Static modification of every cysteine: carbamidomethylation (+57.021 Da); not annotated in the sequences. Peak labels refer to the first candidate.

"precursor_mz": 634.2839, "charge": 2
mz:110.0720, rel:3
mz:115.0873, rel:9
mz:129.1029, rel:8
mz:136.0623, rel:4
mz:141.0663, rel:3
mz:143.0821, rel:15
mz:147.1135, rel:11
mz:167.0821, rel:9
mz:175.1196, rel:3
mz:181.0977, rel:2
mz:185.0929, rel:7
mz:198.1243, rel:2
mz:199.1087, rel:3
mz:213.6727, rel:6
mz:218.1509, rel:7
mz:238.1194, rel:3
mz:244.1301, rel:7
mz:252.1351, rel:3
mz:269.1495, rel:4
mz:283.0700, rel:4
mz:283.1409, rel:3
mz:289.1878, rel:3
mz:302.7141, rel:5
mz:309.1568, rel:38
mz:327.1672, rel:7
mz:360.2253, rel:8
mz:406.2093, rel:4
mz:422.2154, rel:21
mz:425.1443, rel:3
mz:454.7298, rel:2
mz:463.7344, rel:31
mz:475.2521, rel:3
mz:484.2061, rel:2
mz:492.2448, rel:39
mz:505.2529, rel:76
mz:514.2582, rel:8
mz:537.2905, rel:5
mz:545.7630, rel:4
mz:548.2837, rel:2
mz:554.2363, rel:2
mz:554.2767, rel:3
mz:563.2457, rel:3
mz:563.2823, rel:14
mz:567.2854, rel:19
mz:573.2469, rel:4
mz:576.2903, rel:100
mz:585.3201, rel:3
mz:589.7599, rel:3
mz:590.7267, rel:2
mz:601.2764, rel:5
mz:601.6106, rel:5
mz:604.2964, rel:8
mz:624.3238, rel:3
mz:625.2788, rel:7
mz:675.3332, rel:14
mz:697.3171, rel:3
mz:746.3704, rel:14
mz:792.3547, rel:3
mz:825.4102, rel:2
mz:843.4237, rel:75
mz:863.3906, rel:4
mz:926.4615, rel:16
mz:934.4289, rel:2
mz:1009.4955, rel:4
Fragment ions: y1 at 147.1135, y2 at 218.1509, y3 at 289.1878, y4 at 360.2253, y5 at 475.2521, y6 at 604.2964, y7 at 675.3332, y8 at 746.3704, y9 at 843.4237, y9++ at 422.2154, y11++ at 563.2457, b2 at 143.0821, b3 at 244.1301, b4 at 425.1443, y1-H2O at 129.1029, y9-H2O at 825.4102, y10-H3PO4 at 926.4615, y10-H3PO4++ at 463.7344, y11-H3PO4++ at 514.2582, y11-H2O++ at 554.2363, y12-H2O++ at 589.7599, b4-H3PO4 at 327.1672, a2 at 115.0873, parent-H2O++ at 625.2788, int PAAED at 484.2061
Shortlist: {"AATT[Phospho]PAAEDAAAK": 0.99}
Molecular formula: C49H83N14O23P
Theoretical neutral mass: 1266.5493 Da
Precursor mass error: +3.1 ppm
Share of listed intensity explained: 41%
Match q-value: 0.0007
Protein: Neuromodulin (GAP43, P17677)
Position in protein: 178-190
Species: Homo sapiens
Measured neutral mass: 1266.553 Da
Termini: one end was not made by the enzyme

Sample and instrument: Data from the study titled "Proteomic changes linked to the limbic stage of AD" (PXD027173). Species: Homo sapiens. Conditions of this sample: material: brain tissue, perirhinal cortex; clinical group: Alzheimer's disease (Braak stage III-IV); extract: Fe(III)-IMAC phosphopeptide enrichment. Proteins were subjected to digestion with trypsin. Fragmentation: HCD; instrument: Q Exactive HF.